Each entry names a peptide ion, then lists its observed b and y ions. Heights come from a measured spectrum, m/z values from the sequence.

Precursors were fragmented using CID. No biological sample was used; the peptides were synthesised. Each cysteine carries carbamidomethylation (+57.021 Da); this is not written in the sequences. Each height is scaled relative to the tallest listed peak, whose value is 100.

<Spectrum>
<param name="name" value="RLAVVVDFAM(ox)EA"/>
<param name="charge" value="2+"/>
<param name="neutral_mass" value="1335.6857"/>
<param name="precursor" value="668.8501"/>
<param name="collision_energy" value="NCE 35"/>
<mz_values>219.098 270.192 341.230 366.133 437.170 440.298 486.287 539.366 559.805 584.238 624.326 638.435 699.265 753.462 798.334 897.402 900.530 971.567 996.471 1118.603</mz_values>
<intensity_values>3 1 6 12 8 18 6 44 17 15 100 62 21 22 22 14 21 25 4 23</intensity_values>
<ion>"y2" "b2" "b3" "y3" "y4" "b4" "b9++" "b5" "b10++" "y5" "b11++" "b6" "y6" "b7" "y7" "y8" "b8" "b9" "y9" "b10"</ion>
</Spectrum>

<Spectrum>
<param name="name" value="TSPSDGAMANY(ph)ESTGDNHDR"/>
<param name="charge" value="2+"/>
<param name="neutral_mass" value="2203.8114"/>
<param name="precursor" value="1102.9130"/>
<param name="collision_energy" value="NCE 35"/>
<mz_values>427.205 488.199 541.248 616.257 656.275 694.249 713.296 729.768 747.298 795.288 814.344 818.335 859.317 901.376 916.831 932.378 960.347 1008.873 1030.418 1052.389 1175.407 1273.448 1304.450 1387.491 1391.482 1458.528 1492.530 1549.551 1589.569 1660.606 1664.578 1717.627</mz_values>
<intensity_values>5 3 21 3 6 1 14 6 6 3 7 2 41 22 8 6 21 100 11 4 3 8 5 12 1 20 1 2 11 4 7 14</intensity_values>
<ion>"y3" "b5" "y4" "b7" "y5" "y11++" "y6" "y12++" "b8" "y13++" "y7" "b9" "y15++" "y8" "y16++" "b10" "y17++" "y18++" "y9" "y19++" "b11" "y10" "b12" "y11" "b13" "y12" "b14" "b15" "y13" "y14" "b16" "y15"</ion>
</Spectrum>

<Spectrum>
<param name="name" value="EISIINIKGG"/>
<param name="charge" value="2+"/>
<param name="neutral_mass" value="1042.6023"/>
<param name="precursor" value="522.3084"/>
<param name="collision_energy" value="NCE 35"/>
<mz_values>243.134 244.645 261.156 330.166 357.729 374.240 401.245 443.250 456.282 484.792 488.283 556.334 601.367 670.377 714.451 783.461 801.483 911.556</mz_values>
<intensity_values>11 2 28 3 2 17 14 5 4 7 71 5 100 2 8 7 44 3</intensity_values>
<ion>"b2" "y5++" "y3" "b3" "y7++" "y4" "y8++" "b4" "b8++" "b9++" "y5" "b5" "y6" "b6" "y7" "b7" "y8" "b8"</ion>
</Spectrum>

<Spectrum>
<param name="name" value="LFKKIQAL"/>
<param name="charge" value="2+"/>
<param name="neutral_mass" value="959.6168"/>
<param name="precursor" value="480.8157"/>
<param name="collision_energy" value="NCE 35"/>
<mz_values>203.139 261.160 331.198 350.739 379.750 389.255 415.268 424.274 444.282 517.350 572.377 630.434 700.472 758.492 829.529 847.540</mz_values>
<intensity_values>10 22 3 18 3 3 30 87 3 5 30 11 100 15 6 11</intensity_values>
<ion>"y2" "b2" "y3" "y6++" "b6++" "b3" "b7++" "y7++" "y4" "b4" "y5" "b5" "y6" "b6" "b7" "y7"</ion>
</Spectrum>

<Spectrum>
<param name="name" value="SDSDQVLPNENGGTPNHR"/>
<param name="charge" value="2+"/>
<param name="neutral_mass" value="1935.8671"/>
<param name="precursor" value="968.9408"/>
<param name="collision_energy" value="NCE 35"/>
<mz_values>405.125 523.274 533.184 596.776 624.321 632.252 653.318 681.343 702.853 738.364 745.336 766.882 824.395 852.407 867.911 981.450 1085.475 1095.493 1192.545 1199.517 1305.629 1404.698 1414.608 1762.763</mz_values>
<intensity_values>2 12 2 5 1 8 5 3 2 6 11 10 1 9 26 2 3 2 100 1 25 3 2 2</intensity_values>
<ion>"b4" "y4" "b5" "y11++" "y5" "b6" "y12++" "y6" "y13++" "y7" "b7" "y14++" "y15++" "y8" "y16++" "y9" "b10" "y10" "y11" "b11" "y12" "y13" "b14" "b17"</ion>
</Spectrum>

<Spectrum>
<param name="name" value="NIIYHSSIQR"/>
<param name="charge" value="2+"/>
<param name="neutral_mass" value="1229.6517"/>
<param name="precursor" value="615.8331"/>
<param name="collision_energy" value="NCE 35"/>
<mz_values>175.119 228.134 303.178 341.218 364.690 416.262 445.728 502.270 503.294 504.282 528.777 558.812 590.326 641.341 727.385 728.373 815.405 890.448 928.489 1003.532 1056.547</mz_values>
<intensity_values>2 23 3 34 18 4 17 100 20 11 7 11 49 15 68 34 3 91 2 44 8</intensity_values>
<ion>"y1" "b2" "y2" "b3" "b6++" "y3" "y7++" "y8++" "y4" "b4" "b9++" "y9++" "y5" "b5" "y6" "b6" "b7" "y7" "b8" "y8" "b9"</ion>
</Spectrum>